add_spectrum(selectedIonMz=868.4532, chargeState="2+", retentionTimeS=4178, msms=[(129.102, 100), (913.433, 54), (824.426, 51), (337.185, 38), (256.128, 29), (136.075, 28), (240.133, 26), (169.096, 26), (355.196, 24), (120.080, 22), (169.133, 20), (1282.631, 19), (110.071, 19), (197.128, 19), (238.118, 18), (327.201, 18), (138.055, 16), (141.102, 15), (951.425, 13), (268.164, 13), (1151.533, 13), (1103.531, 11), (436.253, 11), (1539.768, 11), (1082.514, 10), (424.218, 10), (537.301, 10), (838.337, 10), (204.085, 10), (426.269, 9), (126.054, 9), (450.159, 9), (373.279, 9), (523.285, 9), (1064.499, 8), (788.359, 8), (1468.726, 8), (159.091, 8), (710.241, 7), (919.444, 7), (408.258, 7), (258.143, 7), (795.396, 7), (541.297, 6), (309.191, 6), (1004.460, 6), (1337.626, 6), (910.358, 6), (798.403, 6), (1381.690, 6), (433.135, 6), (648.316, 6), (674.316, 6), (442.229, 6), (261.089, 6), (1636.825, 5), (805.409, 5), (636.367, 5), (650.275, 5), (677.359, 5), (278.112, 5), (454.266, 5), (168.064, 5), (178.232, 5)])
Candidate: VPASVSIYNGDMEKIL
Certainty: confident, 99%
Runners-up: none found
Chemical formula: C77H126N18O25S
Calculated mass: 1734.8862 Da
Error: +3.2 ppm
Explained intensity: 46%
Bond coverage: 11 of 15
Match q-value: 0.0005
Protein's organism: Homo sapiens
Fragment ions: 136.075 is Y immonium, 169.133 is a2, 197.128 is b2, 238.118 is internal PAS-18, 240.133 is internal ASV-18, 256.128 is internal PAS, 258.143 is internal ASV, 268.164 is b3, 327.201 is a4, 337.185 is b4-18, 355.196 is b4, 373.279 is y3, 426.269 is a5, 433.135 is internal GDME, 436.253 is b5-18, 442.229 is internal PASVS, 450.159 is internal YNGD, 454.266 is b5, 523.285 is b6-18, 541.297 is b6, 636.367 is b7-18, 805.409 is y7, 919.444 is y8, 1064.499 is y9-18, 1082.514 is y9, 1103.531 is b11, 1282.631 is y11, 1381.690 is y12, 1468.726 is y13, 1539.768 is y14, 1636.825 is y15

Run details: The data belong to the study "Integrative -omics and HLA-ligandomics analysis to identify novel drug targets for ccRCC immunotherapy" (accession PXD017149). The sample under study is from Homo sapiens. Conditions of this sample: material: tumor tissue; clinical group: clear cell renal cell carcinoma; extract: HLA class II peptides (Tü39 and L243 immunoprecipitation). The spectra come from peptides that were not subjected to protease digestion. Instrument: LTQ Orbitrap, HCD.